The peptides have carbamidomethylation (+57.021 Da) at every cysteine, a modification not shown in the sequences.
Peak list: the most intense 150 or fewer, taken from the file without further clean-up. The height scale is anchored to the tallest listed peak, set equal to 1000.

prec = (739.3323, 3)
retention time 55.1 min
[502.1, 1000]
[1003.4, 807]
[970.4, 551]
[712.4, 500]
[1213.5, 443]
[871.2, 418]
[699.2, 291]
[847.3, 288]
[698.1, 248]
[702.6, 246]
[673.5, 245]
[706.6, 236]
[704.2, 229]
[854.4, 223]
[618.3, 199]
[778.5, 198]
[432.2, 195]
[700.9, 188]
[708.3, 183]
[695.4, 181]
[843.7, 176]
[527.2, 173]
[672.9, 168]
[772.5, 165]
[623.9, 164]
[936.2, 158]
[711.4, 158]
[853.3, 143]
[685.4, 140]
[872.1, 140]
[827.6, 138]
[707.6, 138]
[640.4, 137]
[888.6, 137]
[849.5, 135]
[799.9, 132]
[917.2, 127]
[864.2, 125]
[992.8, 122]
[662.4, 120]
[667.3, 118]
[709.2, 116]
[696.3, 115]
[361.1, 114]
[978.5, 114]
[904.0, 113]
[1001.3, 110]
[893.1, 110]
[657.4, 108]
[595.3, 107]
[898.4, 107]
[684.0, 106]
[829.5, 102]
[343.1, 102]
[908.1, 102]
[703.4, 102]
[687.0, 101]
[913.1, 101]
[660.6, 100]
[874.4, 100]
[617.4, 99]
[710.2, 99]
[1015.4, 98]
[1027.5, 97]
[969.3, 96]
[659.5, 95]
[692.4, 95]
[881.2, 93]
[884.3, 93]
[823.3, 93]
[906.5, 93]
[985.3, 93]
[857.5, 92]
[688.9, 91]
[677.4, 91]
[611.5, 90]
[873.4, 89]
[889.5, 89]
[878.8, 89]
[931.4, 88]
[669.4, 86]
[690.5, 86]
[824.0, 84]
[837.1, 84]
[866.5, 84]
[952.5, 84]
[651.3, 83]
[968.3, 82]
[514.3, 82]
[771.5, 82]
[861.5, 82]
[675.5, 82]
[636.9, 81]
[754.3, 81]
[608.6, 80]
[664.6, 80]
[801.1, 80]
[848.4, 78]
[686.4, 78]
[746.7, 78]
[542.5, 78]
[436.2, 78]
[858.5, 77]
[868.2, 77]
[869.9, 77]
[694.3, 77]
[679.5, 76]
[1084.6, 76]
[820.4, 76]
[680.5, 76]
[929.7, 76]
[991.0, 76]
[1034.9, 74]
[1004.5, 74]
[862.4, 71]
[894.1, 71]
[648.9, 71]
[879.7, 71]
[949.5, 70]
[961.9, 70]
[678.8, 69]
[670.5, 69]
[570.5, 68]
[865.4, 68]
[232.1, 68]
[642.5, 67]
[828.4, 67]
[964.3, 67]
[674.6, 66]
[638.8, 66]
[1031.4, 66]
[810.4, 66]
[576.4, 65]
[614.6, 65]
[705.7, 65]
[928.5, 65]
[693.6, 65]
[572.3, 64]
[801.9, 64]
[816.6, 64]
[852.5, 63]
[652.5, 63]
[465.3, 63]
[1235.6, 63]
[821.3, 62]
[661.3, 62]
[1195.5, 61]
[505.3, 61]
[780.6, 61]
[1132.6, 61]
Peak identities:
502.1 y8++ or a5
1003.4 y8
970.4 b9
1213.5 b12
871.2 b8
673.5 y12++
854.4 b8-NH3
618.3 y5
432.2 y4
623.9 y11++
853.3 b8-H2O
872.1 b8 M+1
799.9 b15++
361.1 y3
893.1 b16++
595.3 y10++
343.1 y3-H2O
1027.5 b10
906.5 y7
952.5 y17++ or b9-H2O
514.3 b10++
754.3 b7-H2O
1084.6 b11
1004.5 y8 M+1
232.1 y2
928.5 b17++
1195.5 b12-H2O
Candidate: TPNGCELVVGGEPQCWAEGR
How sure: 99%
PTMs: only the fixed ones | Molecular formula: C92H142N28O32S2 | Calculated mass: 2214.9786 Da | Intensity explained: 31% | Measured neutral mass: 2214.975 Da

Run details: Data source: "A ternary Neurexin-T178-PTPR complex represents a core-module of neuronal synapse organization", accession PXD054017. The study's record names Mus musculus and Rattus norvegicus. Sample conditions: material: brain membrane fraction; treatment: affinity purification with anti-GBRG2; method: Orbitrap Elite, CID top10. Proteins were cut into peptides with trypsin. The fragments were produced by CID. MS2 resolution: low (0.5 m/z tolerance).